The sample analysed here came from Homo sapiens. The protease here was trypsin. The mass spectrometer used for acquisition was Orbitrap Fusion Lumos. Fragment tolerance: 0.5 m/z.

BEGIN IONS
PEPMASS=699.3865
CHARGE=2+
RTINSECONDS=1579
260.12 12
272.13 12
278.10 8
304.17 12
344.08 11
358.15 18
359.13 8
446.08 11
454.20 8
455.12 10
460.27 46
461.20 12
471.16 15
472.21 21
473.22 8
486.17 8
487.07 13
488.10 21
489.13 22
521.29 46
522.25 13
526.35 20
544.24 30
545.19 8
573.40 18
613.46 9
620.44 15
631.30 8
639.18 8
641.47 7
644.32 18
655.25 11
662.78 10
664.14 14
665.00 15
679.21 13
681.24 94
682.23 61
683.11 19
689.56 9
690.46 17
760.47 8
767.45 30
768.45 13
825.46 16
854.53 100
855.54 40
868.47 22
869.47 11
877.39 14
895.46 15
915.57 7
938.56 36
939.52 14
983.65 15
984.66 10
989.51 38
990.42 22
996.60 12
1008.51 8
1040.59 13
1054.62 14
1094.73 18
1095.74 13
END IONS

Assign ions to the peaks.
304.17 y3 +PTS
460.27 y4 +R
573.40 y5 +I
644.32 y6 +A
854.53 y8 +PI
983.65 y9 +E
1054.62 y10 +A
344.08 b3 +TEL
544.24 b5 +AE
641.47 b6 +P
825.46 b8 +IA
938.56 b9 +I
1094.73 b10 +R
526.35 b5-H2O
690.46 prec-H2O++
461.20 y4 isotope
545.19 b5 isotope
855.54 y8 isotope
939.52 b9 isotope
984.66 y9 isotope
1095.74 b10 isotope

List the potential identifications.
TELAEPIAIRPTS
Probability correct: 0.99
Next best: nothing close

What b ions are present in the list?
b3, b5, b6, b8, b9 and b10.

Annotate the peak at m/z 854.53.
Ion y8 is the peak at m/z 854.53: the last 8 residues (PIAIRPTS), charge 1+.